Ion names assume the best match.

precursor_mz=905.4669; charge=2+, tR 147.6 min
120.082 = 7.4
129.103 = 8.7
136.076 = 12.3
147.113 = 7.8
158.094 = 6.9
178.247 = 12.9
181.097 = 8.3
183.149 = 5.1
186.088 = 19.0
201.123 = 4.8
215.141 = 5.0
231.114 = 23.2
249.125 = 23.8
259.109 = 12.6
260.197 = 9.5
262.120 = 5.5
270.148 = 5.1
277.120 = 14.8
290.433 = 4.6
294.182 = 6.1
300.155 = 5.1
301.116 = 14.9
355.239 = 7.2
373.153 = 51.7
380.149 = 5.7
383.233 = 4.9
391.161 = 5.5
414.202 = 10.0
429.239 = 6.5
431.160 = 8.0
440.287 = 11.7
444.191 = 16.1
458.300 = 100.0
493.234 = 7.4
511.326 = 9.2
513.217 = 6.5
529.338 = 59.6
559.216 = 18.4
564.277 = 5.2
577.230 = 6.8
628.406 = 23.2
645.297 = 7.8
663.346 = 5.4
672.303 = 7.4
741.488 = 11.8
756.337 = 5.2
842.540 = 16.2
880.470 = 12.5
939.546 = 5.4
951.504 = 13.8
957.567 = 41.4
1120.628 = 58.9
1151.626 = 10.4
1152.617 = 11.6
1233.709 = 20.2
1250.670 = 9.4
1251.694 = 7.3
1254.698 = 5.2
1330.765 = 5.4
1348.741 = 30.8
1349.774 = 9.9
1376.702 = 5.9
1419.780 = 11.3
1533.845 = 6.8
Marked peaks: 147.113 -> y1; 260.197 -> y2; 458.300 -> y4; 529.338 -> y5; 628.406 -> y6; 741.488 -> y7; 842.540 -> y8; 957.567 -> y9; 1120.628 -> y10; 1233.709 -> y11; 1348.741 -> y12; 1419.780 -> y13; 277.120 -> b2; 391.161 -> b3; 577.230 -> b5; 129.103 -> y1-H2O; 440.287 -> y4-H2O; 511.326 -> y5-H2O; 939.546 -> y9-H2O; 259.109 -> b2-H2O; 373.153 -> b3-H2O; 444.191 -> b4-H2O; 559.216 -> b5-H2O; 672.303 -> b6-H2O; 249.125 -> a2; 158.094 -> int. NA-CO; 186.088 -> int. NA; 215.141 -> int. TL; 262.120 -> int. FN; 270.148 -> int. APT; 300.155 -> int. ADL; 301.116 -> int. NAD; 380.149 -> int. YDT; 383.233 -> int. APTL; 414.202 -> int. NADL; 429.239 -> int. DTLV; 493.234 -> int. LYDT; 120.082 -> immonium F; 136.076 -> immonium Y
Candidates, best first:
* EFNADLYDTLVAPTLK, 99%
Chemical formula: C83H128N18O27; Mass error: -0.2 ppm; Matched intensity: 77%; Cleavages seen: 13 of 15; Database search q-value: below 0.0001; Species: Caenorhabditis elegans; Order not fixed by the main ion series: E1-F2, P13-T14

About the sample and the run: The origin of the sample is Caenorhabditis elegans. Conditions of this sample: material: whole body; genotype: wild type; treatment: Pseudomonas lurida MYb11; time: 12 h post L4 (young adult); medium: peptone-free medium plates. The protease here was trypsin. Acquired on Orbitrap Fusion Lumos with HCD.